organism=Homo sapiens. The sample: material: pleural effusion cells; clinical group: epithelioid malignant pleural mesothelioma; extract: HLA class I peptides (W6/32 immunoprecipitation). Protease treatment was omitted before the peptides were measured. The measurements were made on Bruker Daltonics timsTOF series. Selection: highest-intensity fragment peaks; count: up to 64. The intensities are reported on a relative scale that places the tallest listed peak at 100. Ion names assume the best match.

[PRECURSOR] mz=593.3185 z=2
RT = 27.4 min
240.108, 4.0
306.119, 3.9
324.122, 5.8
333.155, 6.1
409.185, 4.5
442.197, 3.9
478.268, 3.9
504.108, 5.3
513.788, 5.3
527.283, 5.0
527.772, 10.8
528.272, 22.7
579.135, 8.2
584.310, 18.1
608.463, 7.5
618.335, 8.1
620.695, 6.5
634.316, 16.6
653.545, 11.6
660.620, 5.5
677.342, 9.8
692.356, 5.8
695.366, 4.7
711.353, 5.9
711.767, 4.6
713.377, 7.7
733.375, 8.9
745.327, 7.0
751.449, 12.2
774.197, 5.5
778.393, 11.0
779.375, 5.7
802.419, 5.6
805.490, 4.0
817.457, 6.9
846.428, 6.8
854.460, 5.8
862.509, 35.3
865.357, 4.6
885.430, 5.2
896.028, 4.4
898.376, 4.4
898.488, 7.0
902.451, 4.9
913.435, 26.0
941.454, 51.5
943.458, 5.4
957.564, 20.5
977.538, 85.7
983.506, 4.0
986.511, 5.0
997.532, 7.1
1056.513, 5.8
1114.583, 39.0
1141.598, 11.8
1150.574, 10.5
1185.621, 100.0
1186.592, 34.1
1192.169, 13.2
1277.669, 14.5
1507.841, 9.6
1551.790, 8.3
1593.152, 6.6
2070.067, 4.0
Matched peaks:
805.490: y6
862.509: y7 +G
977.538: y8 +D
1114.583: y9 +H
333.155: b6^2
778.393: b7 +I
941.454: b8 +Y
527.772: b9^2 +I
306.119: b3-H2O
584.310: prec-H2O^2
1185.621: prec
Interpretation: AHDGQRIYIL
Posterior probability: 99%
Chemical formula: C53H84N16O15 | Theoretical neutral mass: 1184.6302 Da | Intensity explained: 45% | Backbone bonds with an ion: 8 of 9 | Taxon: Homo sapiens | Measured neutral mass: 1184.622 Da